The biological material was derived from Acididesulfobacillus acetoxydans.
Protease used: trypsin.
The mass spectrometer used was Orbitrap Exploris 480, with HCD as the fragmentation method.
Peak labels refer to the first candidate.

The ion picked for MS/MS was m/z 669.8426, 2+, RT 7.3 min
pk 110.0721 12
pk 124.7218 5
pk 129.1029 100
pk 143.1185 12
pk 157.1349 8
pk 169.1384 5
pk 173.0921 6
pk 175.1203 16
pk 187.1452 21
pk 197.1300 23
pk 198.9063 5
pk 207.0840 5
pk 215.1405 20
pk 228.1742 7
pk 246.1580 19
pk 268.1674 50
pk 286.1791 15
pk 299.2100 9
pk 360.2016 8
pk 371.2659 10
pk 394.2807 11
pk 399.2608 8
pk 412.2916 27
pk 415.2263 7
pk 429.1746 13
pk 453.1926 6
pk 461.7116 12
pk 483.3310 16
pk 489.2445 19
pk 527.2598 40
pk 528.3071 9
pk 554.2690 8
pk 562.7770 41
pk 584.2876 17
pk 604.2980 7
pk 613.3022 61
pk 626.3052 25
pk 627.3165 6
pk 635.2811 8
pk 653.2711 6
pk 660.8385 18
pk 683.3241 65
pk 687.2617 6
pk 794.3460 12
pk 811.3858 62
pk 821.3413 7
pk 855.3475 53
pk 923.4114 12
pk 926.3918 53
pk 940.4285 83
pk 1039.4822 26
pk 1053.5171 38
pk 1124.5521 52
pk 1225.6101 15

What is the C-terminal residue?
R (arginine).

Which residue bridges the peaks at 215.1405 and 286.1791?
A gap of 71.0386 fits alanine (A), residue mass 71.0371.

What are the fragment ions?
imm. H at 110.0721; int(TA) at 173.0921; y1 at 175.1203; a2 at 187.1452; b2-H2O at 197.1300; b2 at 215.1405; y2 at 246.1580; b3-H2O at 268.1674; b3 at 286.1791; y3 at 360.2016; a4 at 371.2659; b4 at 399.2608; y8-H2O²⁺ at 461.7116; y4 at 489.2445; y9²⁺ at 527.2598; b5 at 528.3071; y10-NH3²⁺ at 554.2690; y10²⁺ at 562.7770; y11-H2O²⁺ at 604.2980; y11²⁺ at 613.3022; y5 at 626.3052; p-H2O²⁺ at 660.8385; y6 at 683.3241; y7 at 811.3858; y8-NH3 at 923.4114; y8 at 940.4285; y9 at 1053.5171; y10 at 1124.5521; y11 at 1225.6101

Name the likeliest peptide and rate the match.
ITALEQGHENAR
Confidence: 0.99
Likely interfering peptide: AVKIAPAEEHGES [z=2] - b3 at 299.2100; b4 at 412.2916; y4 at 429.1746; b5 at 483.3310; y6 at 687.2617; y9 at 926.3918; y10 at 1039.4822